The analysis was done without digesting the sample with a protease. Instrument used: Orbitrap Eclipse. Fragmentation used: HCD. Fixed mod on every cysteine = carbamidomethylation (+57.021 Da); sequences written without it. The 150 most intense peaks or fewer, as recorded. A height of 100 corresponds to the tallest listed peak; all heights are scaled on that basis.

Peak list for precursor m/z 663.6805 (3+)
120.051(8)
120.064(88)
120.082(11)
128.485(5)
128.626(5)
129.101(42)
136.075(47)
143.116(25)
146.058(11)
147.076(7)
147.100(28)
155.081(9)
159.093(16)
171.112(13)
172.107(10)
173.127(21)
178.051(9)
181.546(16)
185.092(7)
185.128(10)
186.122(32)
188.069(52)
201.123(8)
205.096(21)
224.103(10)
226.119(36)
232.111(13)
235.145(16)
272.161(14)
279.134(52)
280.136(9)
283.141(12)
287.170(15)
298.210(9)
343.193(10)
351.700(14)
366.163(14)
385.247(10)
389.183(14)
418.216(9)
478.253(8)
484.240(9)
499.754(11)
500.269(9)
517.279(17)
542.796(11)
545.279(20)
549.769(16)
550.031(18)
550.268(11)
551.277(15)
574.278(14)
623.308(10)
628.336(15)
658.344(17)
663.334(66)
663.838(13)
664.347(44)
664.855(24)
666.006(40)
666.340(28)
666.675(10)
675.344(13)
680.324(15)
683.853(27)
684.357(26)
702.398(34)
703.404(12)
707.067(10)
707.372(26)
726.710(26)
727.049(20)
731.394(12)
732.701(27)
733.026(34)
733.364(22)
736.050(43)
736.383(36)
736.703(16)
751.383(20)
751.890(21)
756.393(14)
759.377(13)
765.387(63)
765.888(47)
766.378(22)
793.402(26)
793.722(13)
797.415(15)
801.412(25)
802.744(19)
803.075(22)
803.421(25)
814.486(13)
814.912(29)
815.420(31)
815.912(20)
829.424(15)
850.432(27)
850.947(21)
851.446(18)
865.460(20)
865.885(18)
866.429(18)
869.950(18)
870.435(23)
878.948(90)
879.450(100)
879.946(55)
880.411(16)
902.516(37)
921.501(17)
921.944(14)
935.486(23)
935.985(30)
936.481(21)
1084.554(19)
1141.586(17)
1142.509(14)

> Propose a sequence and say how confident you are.
1) GKTTYEKYLGPQYVAGIT, very high

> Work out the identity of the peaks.
120.064 is y1, 136.075 is imm. Y, 186.122 is b2, 272.161 is y3-H2O, 283.141 is GPQ internal, 287.170 is b3, 343.193 is y4-H2O, 366.163 is TTY internal, 389.183 is PQY internal, 542.796 is b9++, 551.277 is b5, 675.344 is b12-NH3++, 680.324 is b6, 683.853 is b12++, 684.357 is b12++ isotope, 751.383 is y7, 756.393 is b13-H2O++, 765.387 is b13++, 765.888 is b13++ isotope, 801.412 is y14++, 814.912 is b14++, 815.420 is b14++ isotope, 850.432 is b15++, 869.950 is b16-H2O++, 870.435 is b16-NH3++, 878.948 is b16++, 879.450 is b16++ isotope, 879.946 is b16++ 2nd isotope, 935.486 is b17++, 935.985 is b17++ isotope, 936.481 is b17++ 2nd isotope, 1084.554 is b9, 1141.586 is b10

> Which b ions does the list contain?
b2, b3, b5, b6, b9, b10, b12, b13, b14, b15, b16 and b17.

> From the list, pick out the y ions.
y1, y7 and y14.

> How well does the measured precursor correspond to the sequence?
By calculation the m/z is 663.6824, which means an error of -2.9 ppm.

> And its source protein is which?
Lactotransferrin (LTF, P02788), residues 674 to 691.